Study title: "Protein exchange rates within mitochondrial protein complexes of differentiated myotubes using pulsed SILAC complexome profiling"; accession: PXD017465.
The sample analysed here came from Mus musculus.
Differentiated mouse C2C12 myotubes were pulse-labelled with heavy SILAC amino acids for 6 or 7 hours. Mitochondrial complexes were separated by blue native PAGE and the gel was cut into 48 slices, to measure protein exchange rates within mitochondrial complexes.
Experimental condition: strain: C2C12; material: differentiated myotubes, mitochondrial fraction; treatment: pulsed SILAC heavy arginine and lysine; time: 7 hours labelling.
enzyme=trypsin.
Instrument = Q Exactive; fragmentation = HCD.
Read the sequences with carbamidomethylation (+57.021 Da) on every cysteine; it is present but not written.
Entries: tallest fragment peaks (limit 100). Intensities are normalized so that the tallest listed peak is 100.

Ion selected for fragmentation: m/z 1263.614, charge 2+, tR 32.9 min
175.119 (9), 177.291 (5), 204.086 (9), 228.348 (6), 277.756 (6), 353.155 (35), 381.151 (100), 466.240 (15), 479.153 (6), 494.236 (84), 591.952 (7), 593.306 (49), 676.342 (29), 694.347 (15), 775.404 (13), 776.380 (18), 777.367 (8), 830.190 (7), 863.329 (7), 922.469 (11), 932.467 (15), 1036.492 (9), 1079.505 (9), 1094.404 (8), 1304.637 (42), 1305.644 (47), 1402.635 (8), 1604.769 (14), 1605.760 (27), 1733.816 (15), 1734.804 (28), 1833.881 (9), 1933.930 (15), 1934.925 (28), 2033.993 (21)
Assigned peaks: y1 +R 175.119, y7 776.380, y9 +GV 932.467, y12 +PQF 1304.637, y15 +GGW 1604.769, y16 +E 1733.816, y18 +TV 1933.930, b3 +(fo)-TNH 381.151, b4 +L 494.236, b5 +V 593.306, b6 +T 694.347, b8 +VE 922.469, b10 +GG 1036.492, b6-H2O 676.342, b7-H2O 775.404, a3 353.155, a4 466.240, y12 isotope 1305.644, y15 isotope 1605.760, y16 isotope 1734.804, y18 isotope 1934.925
Proposed peptide: (fo)-TNHLVTVEGGWPQFGVGAEICAR (prob. 90%)
PTMs: formylation on the N-terminus; Chemical formula: C111H168N32O34S; Backbone bonds with an ion: 11 of 22; From protein: Pyruvate dehydrogenase E1 component subunit beta, mitochondrial (Pdhb, Q9D051); Stretches of unproven order: T1-H3, P12-F14, G15-V16, G17-A22